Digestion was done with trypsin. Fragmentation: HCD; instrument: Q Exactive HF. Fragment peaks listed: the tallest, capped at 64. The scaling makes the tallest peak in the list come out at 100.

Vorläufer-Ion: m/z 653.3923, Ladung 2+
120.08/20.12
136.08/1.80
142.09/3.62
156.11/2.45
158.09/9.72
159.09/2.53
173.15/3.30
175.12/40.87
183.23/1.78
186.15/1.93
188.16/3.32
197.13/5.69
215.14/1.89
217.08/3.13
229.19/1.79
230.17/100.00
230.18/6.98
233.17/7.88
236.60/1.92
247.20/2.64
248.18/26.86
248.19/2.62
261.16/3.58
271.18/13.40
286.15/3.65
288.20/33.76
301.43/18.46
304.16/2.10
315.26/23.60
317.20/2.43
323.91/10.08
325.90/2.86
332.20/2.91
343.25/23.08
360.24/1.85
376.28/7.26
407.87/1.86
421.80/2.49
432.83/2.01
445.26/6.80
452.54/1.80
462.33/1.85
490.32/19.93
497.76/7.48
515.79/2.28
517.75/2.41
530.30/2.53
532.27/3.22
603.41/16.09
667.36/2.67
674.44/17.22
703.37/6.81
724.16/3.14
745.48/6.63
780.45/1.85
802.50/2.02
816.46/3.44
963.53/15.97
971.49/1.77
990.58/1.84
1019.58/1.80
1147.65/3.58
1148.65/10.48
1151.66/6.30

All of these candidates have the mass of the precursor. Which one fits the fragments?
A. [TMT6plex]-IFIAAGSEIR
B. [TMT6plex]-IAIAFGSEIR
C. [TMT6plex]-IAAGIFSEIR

A, sequence [TMT6plex]-IFIAAGSEIR. b and y ions matched: 11 for A, 6 for B and 5 for C.

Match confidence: 0.99
Interpreted peaks: 120.08 immonium F; 158.09 y1-NH3; 175.12 y1; 217.08 internal SE; 230.17 intact tag; 233.17 internal FI-CO; 261.16 internal FI; 271.18 y2-NH3; 288.20 y2; 315.26 a1; 332.20 internal FIA; 343.25 b1; 462.33 a2; 490.32 b2; 603.41 b3; 674.44 b4; 703.37 y7; 745.48 b5; 802.50 b6; 816.46 y8; 963.53 y9